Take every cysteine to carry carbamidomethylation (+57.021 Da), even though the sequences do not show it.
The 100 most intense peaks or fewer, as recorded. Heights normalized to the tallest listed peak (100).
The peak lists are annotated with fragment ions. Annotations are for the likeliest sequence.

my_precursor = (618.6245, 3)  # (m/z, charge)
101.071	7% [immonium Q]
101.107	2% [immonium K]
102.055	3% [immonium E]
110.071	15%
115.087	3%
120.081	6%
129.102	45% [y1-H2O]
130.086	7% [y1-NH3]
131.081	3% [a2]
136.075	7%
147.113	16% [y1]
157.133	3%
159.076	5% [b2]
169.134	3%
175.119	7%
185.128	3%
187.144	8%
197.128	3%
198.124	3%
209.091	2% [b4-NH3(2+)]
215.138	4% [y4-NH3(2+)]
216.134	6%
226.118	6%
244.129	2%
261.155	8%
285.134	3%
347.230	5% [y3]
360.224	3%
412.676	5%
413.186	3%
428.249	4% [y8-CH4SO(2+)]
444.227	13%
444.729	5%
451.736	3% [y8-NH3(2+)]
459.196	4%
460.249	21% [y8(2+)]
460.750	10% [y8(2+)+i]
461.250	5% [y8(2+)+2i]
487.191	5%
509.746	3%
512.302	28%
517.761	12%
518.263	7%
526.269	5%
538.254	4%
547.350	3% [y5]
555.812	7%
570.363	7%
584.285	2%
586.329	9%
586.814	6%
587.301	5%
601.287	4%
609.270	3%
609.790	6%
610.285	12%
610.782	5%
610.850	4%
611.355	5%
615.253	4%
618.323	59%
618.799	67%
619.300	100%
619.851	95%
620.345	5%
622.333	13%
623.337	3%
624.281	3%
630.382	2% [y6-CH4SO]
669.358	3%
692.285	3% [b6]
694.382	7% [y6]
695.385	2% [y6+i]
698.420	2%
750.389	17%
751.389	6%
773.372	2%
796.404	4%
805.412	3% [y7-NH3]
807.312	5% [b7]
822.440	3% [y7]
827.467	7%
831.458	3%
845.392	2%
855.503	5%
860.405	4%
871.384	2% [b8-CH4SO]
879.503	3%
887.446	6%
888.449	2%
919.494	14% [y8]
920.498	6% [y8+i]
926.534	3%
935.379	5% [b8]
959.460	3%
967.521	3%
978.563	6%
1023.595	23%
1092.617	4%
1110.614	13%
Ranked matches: {"ASM[Oxidation]KEEDQPQM[Oxidation]TVSLK": 0.99}
Modifications: oxidation on M3 and oxidation on M11 | Molecular formula: C75H128N20O30S2 | Error: -1.6 ppm | Organism: Bacteroides intestinalis | Measured neutral mass: 1852.852 Da

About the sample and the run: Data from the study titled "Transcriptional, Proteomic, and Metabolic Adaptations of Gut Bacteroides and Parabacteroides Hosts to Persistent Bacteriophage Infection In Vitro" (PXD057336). The study asks how gut Bacteroides and Parabacteroides hosts adapt to persistent phage infection (crAss-like and other phages), allowing phage and host to coexist. Four phage-host pairs were serially co-cultured with phage, or without phage as controls, for 5 days in FAB medium, with 4 biological replicates each. Cell pellets and culture supernatants were collected at mid-log phase on day 5 for proteomics. Protease: trypsin. Fragmentation by HCD; spectra measured on Orbitrap Exploris 480.